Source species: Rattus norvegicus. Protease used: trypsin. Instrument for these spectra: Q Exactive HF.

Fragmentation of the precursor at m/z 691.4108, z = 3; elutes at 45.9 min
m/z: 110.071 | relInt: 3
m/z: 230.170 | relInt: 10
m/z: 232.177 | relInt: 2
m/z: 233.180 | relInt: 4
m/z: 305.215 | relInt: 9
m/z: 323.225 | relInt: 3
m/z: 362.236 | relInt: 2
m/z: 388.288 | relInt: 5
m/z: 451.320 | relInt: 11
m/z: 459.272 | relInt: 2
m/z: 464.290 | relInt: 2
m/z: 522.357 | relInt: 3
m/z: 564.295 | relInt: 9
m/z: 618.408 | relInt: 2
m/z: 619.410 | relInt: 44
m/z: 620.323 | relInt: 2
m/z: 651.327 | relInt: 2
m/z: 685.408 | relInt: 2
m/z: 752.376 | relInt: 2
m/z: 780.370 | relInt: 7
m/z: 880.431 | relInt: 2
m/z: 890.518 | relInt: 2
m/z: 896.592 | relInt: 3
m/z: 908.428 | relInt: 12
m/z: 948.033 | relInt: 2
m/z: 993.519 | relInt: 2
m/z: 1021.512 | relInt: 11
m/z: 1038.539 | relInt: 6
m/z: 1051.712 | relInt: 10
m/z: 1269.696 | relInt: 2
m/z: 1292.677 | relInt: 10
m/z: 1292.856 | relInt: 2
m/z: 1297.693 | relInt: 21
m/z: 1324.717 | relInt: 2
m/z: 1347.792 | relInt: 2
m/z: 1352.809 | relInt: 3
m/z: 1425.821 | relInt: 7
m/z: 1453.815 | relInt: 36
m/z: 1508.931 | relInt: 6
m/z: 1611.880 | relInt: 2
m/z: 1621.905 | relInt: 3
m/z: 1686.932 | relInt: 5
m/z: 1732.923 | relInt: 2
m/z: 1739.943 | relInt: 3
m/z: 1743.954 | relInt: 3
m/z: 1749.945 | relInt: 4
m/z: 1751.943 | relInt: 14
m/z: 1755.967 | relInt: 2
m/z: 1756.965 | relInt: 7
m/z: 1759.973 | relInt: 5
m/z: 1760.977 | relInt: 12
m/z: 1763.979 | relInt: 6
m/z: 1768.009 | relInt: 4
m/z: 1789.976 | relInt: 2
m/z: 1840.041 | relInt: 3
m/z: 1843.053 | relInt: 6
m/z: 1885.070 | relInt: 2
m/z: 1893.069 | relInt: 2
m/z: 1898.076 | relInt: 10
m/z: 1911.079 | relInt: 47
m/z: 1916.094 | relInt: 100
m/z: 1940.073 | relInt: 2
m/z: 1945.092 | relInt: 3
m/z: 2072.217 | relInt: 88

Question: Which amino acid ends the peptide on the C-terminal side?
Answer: Lysine, written K.

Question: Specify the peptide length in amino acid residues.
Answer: Residues: 11.

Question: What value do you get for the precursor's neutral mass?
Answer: Result 2071.211 Da; calc: (m/z − 1.00728) × 3.

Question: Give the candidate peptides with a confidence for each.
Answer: (+304.21)-GSDSEQLK(+304.21)PAK(+304.21)
Reliability: very high

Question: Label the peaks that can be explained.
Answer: 305.22 is cleaved tag, 362.24 is b1, 451.32 is y1, 522.36 is y2, 564.30 is b3, 619.41 is y3, 651.33 is b4, 685.41 is prec-18^3, 752.38 is a5, 780.37 is b5, 880.43 is a6, 908.43 is b6, 993.52 is a7, 1021.51 is b7, 1051.71 is y4, 1292.86 is y6, 1425.82 is a8, 1453.82 is b8, 1508.93 is y8, 1621.91 is b10, 2072.22 is prec

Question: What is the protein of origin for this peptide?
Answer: Electron transfer flavoprotein-ubiquinone oxidoreductase, mitochondrial (Etfdh, Q6UPE1), residues 489 to 499.